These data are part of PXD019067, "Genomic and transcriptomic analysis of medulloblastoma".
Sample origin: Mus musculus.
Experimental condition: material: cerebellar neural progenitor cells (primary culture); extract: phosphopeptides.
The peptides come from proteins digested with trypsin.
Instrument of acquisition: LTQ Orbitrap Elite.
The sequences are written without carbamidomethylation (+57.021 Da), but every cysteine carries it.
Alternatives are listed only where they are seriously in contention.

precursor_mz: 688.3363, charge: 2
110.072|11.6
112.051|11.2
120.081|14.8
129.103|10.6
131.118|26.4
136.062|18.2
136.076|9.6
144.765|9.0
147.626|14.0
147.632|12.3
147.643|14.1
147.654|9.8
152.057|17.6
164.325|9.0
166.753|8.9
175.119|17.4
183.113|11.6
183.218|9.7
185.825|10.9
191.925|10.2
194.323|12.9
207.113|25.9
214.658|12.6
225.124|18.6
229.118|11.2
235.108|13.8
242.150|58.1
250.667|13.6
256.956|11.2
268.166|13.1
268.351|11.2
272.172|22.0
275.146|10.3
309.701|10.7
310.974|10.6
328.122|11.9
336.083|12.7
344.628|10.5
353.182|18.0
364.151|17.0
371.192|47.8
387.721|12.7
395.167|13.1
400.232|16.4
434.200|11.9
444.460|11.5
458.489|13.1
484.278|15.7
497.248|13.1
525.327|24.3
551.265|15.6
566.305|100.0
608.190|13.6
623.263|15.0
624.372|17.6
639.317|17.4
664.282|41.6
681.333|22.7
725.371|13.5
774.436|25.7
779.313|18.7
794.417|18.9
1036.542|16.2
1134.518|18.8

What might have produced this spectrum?
LQELLDPS(+79.97)PQR
Probability correct: 0.99

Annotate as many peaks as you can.
ion	m/z
y1	175.119
y3	400.232
y5	664.282
y6	779.313
y9	1134.518
b2	242.150
b3	371.192
b4	484.278
y5-H3PO4	566.305
y6-H3PO4	681.333
y7-H3PO4	794.417
y9-H3PO4	1036.542
b2-NH3	225.124
b3-H2O	353.182